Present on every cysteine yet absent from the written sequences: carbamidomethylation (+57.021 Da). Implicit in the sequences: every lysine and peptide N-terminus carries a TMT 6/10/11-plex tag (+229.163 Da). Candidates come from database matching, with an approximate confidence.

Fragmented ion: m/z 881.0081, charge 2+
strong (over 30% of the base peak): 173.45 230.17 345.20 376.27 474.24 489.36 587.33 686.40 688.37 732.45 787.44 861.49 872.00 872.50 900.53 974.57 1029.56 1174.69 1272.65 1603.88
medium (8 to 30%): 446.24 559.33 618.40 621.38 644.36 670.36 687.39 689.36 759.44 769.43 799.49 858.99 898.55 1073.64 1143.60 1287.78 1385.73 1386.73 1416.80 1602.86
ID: DEITVLENELK (high)
Chemical formula: C72[13C]8H135N15[15N]2O26; Calculated monoisotopic mass: 1759.9973 Da; Mass error: +2.5 ppm; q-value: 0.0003; Measured neutral mass: 1760.002 Da
Fragment matches: 230.17 is whole tag | 474.24 is b2 | 376.27 is y1 | 688.37 is b4 | 787.44 is b5 | 974.57 is y6 | 587.33 is b3 | 872.50 is precursor-NH3 2+ | 1174.69 is y8 | 861.49 is y5 | 732.45 is y4 | 900.53 is b6 | 489.36 is y2 | 1029.56 is b7 | 345.20 is b1 | 872.00 is precursor-H2O 2+ | 1272.65 is b9 | 1073.64 is y7 | 769.43 is b5-H2O | 559.33 is a3 | 446.24 is a2 | 670.36 is b4-H2O | 1287.78 is y9 | 1143.60 is b8 | 618.40 is y3 | 1416.80 is y10 | 1386.73 is b10 isotope | 759.44 is a5 | 1385.73 is b10

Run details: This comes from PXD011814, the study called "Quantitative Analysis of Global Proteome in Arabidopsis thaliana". The sample derives from Arabidopsis thaliana. The sample: material: seedling. Protease for the digest: trypsin. How were the spectra acquired? On Q Exactive, using HCD.